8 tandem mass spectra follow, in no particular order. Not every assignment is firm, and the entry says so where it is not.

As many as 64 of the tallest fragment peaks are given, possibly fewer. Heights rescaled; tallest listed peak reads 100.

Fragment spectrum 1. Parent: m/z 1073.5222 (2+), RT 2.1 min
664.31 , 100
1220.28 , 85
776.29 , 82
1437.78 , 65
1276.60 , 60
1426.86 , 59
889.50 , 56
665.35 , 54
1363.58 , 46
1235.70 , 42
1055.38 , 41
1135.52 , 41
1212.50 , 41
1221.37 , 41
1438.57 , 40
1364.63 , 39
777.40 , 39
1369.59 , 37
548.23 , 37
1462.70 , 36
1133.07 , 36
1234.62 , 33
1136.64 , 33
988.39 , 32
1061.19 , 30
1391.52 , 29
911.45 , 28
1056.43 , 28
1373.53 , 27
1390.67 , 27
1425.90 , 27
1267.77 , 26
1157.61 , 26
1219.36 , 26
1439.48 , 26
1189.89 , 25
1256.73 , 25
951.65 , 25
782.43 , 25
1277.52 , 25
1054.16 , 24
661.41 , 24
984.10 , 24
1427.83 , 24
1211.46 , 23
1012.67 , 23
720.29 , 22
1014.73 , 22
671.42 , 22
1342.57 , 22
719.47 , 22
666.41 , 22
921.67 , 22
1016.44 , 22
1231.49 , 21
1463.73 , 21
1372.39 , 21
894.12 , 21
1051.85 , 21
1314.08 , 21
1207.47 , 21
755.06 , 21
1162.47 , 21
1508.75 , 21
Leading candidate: VVNVGDVVEVM(+15.99)VLDIDEER as its M+1 isotope
Probability: 90%
Runners-up: -
Modifications: oxidation on M11
Formula: C91H153N23O34S
Backbone bonds with an ion: 9 of 18
Identified fragments:
| m/z | ion |
|---|---|
| 548.23 | y4 |
| 661.41 | y5 |
| 776.29 | y6 |
| 777.40 | y6 iso1 |
| 782.43 | b8 |
| 889.50 | y7 |
| 911.45 | b9 |
| 988.39 | y8 |
| 1135.52 | y9 |
| 1136.64 | y9 iso1 |
| 1157.61 | b11 |
| 1234.62 | y10 |
| 1256.73 | b12 |
| 1363.58 | y11 |
| 1364.63 | y11 iso1 |
| 1369.59 | b13 |
| 1462.70 | y12 |
| 1463.73 | y12 iso1 |

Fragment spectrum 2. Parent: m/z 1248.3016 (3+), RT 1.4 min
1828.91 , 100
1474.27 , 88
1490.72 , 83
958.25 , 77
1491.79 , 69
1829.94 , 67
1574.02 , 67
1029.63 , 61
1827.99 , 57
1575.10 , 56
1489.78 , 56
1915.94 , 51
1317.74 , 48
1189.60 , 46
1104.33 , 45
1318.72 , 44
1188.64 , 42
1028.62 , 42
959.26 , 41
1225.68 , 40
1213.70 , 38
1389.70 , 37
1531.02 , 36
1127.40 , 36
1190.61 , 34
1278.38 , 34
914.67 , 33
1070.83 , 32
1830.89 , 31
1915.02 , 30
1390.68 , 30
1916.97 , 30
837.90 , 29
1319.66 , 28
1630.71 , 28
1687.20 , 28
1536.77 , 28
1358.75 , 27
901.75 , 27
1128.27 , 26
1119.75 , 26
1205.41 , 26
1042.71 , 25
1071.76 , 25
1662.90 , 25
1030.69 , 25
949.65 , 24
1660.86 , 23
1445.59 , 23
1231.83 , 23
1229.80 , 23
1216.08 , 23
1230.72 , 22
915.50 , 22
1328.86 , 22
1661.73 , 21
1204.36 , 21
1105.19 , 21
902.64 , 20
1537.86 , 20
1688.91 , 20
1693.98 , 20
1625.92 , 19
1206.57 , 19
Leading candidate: GNVVNLSLGFSHPVDHQLPAGITAEC(+57.02)PTQ(+0.98)TEIVLK
Probability: 40%
Runners-up: GNVVNLSLGFSHPVDHQ(+0.98)LPAGITAEC(+57.02)PTQTEIVLK (prob. 30%); anything else (prob. 30%)
The peaks do not settle the modification site.
Identified fragments (best match):
| m/z | ion |
|---|---|
| 837.90 | b16^2+ |
| 901.75 | b17^2+ |
| 958.25 | b18^2+ |
| 1029.63 | y9 |
| 1030.69 | y9 iso1 |
| 1070.83 | b21^2+ |
| 1104.33 | y20^2+ |
| 1127.40 | b22^2+ |
| 1189.60 | y10 |
| 1190.61 | y10 iso1 |
| 1204.36 | b24-H2O^2+ |
| 1225.68 | b12 |
| 1389.70 | y12 |
| 1390.68 | y12 iso1 |
| 1445.59 | y26^2+ |
| 1490.72 | y13 |
| 1491.79 | y13 iso1 |
| 1536.77 | b15 |
| 1537.86 | b15 iso1 |
| 1574.02 | y29^2+ |
| 1630.71 | y30^2+ |
| 1660.86 | y15 |
| 1661.73 | y15 iso1 |
| 1687.20 | y31^2+ |
| 1828.91 | y17 |
| 1829.94 | y17 iso1 |
| 1915.02 | b18 |

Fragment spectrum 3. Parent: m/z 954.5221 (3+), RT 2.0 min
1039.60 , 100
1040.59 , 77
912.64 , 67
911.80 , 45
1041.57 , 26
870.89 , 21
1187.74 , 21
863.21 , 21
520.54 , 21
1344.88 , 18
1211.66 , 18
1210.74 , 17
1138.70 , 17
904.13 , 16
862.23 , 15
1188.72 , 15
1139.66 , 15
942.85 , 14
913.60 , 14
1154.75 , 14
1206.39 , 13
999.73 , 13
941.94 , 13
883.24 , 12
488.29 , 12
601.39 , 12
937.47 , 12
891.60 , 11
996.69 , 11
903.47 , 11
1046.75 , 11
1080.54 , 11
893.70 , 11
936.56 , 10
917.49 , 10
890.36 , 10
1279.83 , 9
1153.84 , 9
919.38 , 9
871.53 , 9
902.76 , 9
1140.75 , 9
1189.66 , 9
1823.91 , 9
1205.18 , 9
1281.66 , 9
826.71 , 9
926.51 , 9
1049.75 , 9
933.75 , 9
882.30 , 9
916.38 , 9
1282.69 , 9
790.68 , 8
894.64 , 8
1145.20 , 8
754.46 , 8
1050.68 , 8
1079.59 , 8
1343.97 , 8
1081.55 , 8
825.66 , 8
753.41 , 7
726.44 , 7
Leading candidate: AQILQQ(+0.98)AGTSVLAQANQVPQNVLSLLR
Probability: 40%
Runners-up: AQILQ(+0.98)QAGTSVLAQANQVPQNVLSLLR (prob. 20%); AQ(+0.98)ILQQAGTSVLAQANQVPQNVLSLLR (prob. 20%); anything else (prob. 20%)
The peaks do not settle the modification site.
Identified fragments (best match):
| m/z | ion |
|---|---|
| 488.29 | y4 |
| 520.54 | y9^2+ |
| 601.39 | y5 |
| 754.46 | b7 |
| 790.68 | y14^2+ |
| 911.80 | b18^2+ |
| 1039.60 | y9 |
| 1040.59 | y9 iso1 |
| 1080.54 | b11-H2O |
| 1138.70 | y10 |
| 1139.66 | y10 iso1 |
| 1154.75 | y22^2+ |
| 1187.74 | b23^2+ |
| 1211.66 | b12 |

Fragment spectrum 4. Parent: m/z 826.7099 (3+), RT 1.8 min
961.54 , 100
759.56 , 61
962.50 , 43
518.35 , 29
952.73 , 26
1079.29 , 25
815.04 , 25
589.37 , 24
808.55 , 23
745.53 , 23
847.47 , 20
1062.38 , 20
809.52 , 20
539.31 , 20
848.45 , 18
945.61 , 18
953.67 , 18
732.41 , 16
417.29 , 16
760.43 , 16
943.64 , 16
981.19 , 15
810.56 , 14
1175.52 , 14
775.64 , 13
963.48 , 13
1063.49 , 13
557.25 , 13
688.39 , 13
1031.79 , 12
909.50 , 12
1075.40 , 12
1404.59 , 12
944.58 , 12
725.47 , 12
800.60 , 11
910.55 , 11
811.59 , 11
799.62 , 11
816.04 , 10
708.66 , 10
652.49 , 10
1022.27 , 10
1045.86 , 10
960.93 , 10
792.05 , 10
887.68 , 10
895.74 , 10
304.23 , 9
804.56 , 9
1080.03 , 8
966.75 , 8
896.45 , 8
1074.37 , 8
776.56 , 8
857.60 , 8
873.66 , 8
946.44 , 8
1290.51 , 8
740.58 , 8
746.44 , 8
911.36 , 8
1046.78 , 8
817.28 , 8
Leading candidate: ELAGWMC(+57.02)DVLDNINDE(+14.02)ATIER
Probability: 90%
Runners-up: -
Modifications: carbamidomethylation on C7 and methylation on E16
Formula: C104H164N28O38S2
Error: -5.0 ppm
Backbone bonds with an ion: 13 of 20
Identified fragments:
| m/z | ion |
|---|---|
| 304.23 | y2 |
| 417.29 | y3 |
| 518.35 | y4 |
| 539.31 | b5-H2O |
| 557.25 | b5 |
| 589.37 | y5 |
| 652.49 | y11^2+ |
| 688.39 | b6 |
| 732.41 | y6 |
| 759.56 | b13^2+ |
| 847.47 | y7 |
| 945.61 | b16^2+ |
| 961.54 | y8 |
| 962.50 | y8 iso1 |
| 981.19 | b17^2+ |
| 1031.79 | b18^2+ |
| 1062.38 | b9 |
| 1063.49 | b9 iso1 |
| 1175.52 | b10 |
| 1290.51 | b11 |
| 1404.59 | b12 |

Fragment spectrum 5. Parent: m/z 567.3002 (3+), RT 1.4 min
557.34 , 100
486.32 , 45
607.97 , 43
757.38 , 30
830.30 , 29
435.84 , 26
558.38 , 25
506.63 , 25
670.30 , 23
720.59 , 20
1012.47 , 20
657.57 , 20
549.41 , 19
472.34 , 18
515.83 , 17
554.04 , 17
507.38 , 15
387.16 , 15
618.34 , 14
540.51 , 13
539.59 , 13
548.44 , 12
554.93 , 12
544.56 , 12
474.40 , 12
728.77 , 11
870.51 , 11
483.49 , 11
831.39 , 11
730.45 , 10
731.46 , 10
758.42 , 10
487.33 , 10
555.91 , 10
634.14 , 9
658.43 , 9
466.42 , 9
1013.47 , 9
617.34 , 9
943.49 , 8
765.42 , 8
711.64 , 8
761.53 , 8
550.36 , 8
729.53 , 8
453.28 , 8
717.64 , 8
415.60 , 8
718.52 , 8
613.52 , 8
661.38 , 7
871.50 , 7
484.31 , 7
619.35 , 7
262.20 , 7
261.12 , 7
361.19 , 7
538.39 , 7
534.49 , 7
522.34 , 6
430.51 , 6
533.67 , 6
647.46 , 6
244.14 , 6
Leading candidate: MEFPEPVISIAVE(+14.02)PK
Probability: 90%
Runners-up: -
Modifications: methylation on E13
Formula: C79H126N16O23S
Error: -6.7 ppm
Backbone bonds with an ion: 9 of 14
Identified fragments:
| m/z | ion |
|---|---|
| 244.14 | y2 |
| 261.12 | b2 |
| 387.16 | y3 |
| 415.60 | b7^2+ |
| 435.84 | y8^2+ |
| 472.34 | b8^2+ |
| 486.32 | y4 |
| 487.33 | y4 iso1 |
| 515.83 | b9^2+ |
| 533.67 | y10^2+ |
| 557.34 | y5 |
| 558.38 | y5 iso1 |
| 607.97 | b11^2+ |
| 634.14 | b5 |
| 657.57 | b12^2+ |
| 670.30 | y6 |
| 720.59 | y13^2+ |
| 728.77 | b13^2+ |
| 757.38 | y7 |
| 758.42 | y7 iso1 |
| 830.30 | b7 |
| 831.39 | b7 iso1 |
| 870.51 | y8 |
| 871.50 | y8 iso1 |
| 943.49 | b8 |
| 1012.47 | b9-H2O |
| 1013.47 | b9-H2O iso1 |

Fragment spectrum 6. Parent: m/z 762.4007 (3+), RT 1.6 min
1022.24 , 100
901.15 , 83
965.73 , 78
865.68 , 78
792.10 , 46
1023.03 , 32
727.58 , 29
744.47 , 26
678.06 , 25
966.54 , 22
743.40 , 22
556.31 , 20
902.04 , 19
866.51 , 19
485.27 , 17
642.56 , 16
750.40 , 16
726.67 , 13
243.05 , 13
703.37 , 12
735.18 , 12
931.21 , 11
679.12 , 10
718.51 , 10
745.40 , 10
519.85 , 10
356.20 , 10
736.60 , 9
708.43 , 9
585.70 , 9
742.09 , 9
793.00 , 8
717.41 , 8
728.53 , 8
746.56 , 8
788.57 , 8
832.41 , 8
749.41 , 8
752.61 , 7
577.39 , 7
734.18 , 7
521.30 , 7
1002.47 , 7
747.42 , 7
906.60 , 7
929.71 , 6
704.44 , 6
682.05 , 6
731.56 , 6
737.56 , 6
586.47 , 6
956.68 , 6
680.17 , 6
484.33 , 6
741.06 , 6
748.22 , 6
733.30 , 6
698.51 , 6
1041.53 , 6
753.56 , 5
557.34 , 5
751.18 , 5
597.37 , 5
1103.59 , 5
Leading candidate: (+26.02)-SELEAFEVALENVRPTVEVK
Probability: 85%
Runners-up: anything else (prob. 15%)
Modifications: an acetaldehyde adduct on the N-terminus
Error: -6.5 ppm
Backbone bonds with an ion: 11 of 19
Identified fragments:
| m/z | ion |
|---|---|
| 243.05 | b2 |
| 356.20 | b3 |
| 485.27 | b4 |
| 521.30 | y9^2+ |
| 556.31 | b5 |
| 585.70 | y10^2+ |
| 642.56 | y11^2+ |
| 678.06 | y12^2+ |
| 703.37 | b6 |
| 704.44 | b6 iso1 |
| 718.51 | y13-H2O^2+ |
| 727.58 | y13^2+ |
| 792.10 | y14^2+ |
| 832.41 | b7 |
| 865.68 | y15^2+ |
| 901.15 | y16^2+ |
| 906.60 | b16^2+ |
| 965.73 | y17^2+ |
| 1002.47 | b9 |
| 1022.24 | y18^2+ |
| 1041.53 | y9 |

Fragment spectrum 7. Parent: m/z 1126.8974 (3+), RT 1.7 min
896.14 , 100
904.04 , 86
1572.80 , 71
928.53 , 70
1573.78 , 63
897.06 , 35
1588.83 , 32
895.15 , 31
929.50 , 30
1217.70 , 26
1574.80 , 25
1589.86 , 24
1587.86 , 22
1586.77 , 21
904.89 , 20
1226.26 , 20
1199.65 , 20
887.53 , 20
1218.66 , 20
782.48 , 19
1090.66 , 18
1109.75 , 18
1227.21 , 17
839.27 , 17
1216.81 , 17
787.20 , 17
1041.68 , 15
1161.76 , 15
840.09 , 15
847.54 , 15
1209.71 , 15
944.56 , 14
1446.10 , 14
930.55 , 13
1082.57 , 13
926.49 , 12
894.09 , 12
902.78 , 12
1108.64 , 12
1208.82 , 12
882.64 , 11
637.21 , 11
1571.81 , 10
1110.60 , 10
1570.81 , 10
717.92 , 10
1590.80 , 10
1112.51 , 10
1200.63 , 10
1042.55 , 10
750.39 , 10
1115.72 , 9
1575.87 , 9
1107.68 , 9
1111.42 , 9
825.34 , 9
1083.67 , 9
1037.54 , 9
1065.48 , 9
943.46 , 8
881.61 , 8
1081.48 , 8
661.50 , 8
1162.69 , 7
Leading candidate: unidentified

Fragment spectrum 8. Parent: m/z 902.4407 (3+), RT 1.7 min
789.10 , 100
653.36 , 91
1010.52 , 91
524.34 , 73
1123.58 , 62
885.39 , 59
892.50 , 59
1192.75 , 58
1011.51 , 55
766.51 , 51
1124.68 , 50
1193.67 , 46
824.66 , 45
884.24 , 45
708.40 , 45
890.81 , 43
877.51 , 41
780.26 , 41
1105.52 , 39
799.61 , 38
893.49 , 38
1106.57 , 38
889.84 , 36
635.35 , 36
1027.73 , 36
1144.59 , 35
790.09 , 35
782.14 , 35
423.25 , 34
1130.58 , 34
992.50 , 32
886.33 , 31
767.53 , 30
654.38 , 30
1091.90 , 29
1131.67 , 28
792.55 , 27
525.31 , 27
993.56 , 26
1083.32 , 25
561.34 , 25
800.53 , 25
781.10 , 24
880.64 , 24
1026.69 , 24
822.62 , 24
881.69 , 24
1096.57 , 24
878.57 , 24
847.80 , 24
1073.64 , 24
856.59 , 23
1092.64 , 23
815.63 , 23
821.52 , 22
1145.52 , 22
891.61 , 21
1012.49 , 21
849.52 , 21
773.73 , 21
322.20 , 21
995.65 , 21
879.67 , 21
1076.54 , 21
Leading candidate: AHYVLMNVEAPQEVIDELETTFR as its M+1 isotope
Probability: 85%
Runners-up: anything else (prob. 15%)
Modifications: none
Formula: C120H186N30O39S
Backbone bonds with an ion: 10 of 22
Identified fragments:
| m/z | ion |
|---|---|
| 322.20 | y2 |
| 423.25 | y3 |
| 524.34 | y4 |
| 525.31 | y4 iso1 |
| 653.36 | y5 |
| 654.38 | y5 iso1 |
| 766.51 | y6 |
| 767.53 | y6 iso1 |
| 789.10 | y13^2+ |
| 815.63 | y14-H2O^2+ |
| 824.66 | y14^2+ |
| 995.65 | y17^2+ |
| 1010.52 | y8 |
| 1011.51 | y8 iso1 |
| 1026.69 | b18^2+ |
| 1123.58 | y9 |
| 1124.68 | y9 iso1 |

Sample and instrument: Proteolysis: trypsin. These spectra were measured on LTQ Orbitrap Velos. Expect fragment mass errors of up to 0.5 m/z.